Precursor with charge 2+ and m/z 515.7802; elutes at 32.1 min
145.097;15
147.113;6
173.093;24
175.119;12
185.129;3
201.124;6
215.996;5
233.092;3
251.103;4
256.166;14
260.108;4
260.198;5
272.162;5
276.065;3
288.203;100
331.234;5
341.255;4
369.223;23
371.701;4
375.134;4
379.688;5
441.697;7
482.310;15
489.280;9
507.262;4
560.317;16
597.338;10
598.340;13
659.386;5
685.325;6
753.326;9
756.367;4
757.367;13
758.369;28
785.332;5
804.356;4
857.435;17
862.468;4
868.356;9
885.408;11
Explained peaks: 288.203 is y2, 175.119 is y1, 507.262 is precursor-17^2, 862.468 is y8
Peptide candidates:
- PATATSVDLR | 0.45
- IARQQC(+57.02)VR | 0.15
More than one sequence is compatible with the scan.

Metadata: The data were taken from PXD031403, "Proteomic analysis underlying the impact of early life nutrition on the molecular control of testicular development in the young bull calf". Sample source (organism): Bos taurus. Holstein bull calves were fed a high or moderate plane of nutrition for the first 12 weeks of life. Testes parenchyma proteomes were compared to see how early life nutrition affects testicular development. The sample: material: testes parenchyma. enzyme=trypsin. For these measurements the instrument was Q Exactive and fragmentation was done by HCD.